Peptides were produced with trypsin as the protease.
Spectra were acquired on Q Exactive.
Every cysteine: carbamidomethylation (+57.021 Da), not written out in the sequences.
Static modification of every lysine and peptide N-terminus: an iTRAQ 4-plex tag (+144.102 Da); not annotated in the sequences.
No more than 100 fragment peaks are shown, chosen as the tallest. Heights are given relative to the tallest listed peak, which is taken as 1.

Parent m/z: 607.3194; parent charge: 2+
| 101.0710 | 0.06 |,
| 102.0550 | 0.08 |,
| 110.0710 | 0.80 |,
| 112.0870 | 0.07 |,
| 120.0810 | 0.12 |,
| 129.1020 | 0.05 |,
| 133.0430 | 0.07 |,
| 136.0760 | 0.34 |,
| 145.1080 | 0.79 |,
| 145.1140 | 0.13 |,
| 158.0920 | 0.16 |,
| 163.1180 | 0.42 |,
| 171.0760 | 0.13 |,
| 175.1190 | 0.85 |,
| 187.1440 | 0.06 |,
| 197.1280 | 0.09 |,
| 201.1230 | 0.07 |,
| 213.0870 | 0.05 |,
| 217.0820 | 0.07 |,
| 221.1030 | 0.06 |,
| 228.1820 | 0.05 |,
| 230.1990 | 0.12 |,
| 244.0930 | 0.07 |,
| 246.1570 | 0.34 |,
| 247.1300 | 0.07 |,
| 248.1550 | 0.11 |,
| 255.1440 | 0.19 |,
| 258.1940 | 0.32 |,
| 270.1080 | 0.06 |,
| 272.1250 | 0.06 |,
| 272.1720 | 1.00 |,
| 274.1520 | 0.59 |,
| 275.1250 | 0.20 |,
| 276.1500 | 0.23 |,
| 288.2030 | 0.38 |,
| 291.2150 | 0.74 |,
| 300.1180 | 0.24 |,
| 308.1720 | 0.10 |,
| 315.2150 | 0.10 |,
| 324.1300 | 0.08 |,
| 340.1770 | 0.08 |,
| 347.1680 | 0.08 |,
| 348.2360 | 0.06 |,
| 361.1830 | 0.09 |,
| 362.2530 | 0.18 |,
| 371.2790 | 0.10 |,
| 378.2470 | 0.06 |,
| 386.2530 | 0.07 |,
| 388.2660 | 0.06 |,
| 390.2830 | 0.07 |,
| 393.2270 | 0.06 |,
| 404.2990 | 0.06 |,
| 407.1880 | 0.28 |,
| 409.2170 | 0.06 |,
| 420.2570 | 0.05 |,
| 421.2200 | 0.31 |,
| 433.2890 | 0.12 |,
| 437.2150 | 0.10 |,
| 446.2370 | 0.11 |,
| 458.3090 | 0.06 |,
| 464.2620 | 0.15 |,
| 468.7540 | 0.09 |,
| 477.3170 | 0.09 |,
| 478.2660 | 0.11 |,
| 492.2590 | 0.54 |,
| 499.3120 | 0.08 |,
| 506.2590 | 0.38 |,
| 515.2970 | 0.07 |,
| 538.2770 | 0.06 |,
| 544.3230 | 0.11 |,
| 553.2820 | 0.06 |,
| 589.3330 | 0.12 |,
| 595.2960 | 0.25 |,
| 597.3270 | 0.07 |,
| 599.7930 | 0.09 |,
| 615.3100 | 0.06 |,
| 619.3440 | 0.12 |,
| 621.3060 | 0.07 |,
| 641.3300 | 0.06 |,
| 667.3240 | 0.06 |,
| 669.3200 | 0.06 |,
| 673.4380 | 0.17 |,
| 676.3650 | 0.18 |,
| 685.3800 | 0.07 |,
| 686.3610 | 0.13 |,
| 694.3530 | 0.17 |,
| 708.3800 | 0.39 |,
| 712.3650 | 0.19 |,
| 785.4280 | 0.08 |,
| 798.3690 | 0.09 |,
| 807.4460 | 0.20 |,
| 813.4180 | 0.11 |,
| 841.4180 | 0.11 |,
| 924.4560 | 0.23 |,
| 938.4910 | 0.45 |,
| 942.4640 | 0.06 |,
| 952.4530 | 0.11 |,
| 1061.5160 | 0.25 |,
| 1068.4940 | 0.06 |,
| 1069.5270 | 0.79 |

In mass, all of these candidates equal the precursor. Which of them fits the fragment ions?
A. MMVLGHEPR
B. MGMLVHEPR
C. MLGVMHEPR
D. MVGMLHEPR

The answer is A.

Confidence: 0.99
Peak identities: 102.0550 (imm(E)), 110.0710 (imm(H)), 112.0870 (imm(R-NH3)), 145.1080 (tag ion), 158.0920 (y1-NH3), 175.1190 (y1), 248.1550 (a1), 255.1440 (y2-NH3), 272.1720 (y2), 276.1500 (b1), 308.1720 (int. LGH), 324.1300 (int. GHE), 407.1880 (b2), 437.2150 (int. LGHE), 478.2660 (a3), 506.2590 (b3), 538.2770 (y4), 595.2960 (y5), 619.3440 (b4), 676.3650 (b5), 708.3800 (y6), 785.4280 (a6), 807.4460 (y7), 813.4180 (b6), 924.4560 (b7-H2O), 938.4910 (y8), 942.4640 (b7)